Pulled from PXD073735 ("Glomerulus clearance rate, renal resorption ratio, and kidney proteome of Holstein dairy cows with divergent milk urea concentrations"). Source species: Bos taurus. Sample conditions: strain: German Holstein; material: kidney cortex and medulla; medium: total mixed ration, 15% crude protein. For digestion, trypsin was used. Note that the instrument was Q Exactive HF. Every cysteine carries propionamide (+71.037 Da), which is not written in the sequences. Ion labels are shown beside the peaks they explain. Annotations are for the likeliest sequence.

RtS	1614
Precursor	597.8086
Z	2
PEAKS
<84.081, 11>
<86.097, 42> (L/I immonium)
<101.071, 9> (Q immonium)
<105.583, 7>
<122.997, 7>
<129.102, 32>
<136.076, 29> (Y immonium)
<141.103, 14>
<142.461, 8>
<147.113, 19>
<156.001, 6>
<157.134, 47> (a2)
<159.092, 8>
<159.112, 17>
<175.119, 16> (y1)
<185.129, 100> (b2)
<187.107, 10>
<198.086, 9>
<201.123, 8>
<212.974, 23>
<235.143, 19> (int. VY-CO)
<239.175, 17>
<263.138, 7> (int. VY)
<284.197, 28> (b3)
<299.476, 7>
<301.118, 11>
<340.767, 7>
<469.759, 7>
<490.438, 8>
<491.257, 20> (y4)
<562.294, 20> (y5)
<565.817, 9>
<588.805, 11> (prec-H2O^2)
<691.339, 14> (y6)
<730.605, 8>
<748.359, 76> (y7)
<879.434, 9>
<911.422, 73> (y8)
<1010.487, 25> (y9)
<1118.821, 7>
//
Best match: ALVYGEATSQR, probability 0.99
Calculated mass: 1193.6041 Da; Matched intensity: 67%; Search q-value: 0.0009; Protein match: Carbonic anhydrase (CA2, F1N0H3); Residues: 48-58; Organism: Bos taurus; Measured neutral mass: 1193.603 Da; Order not shown by the fragments: A1-L2, T8-Q10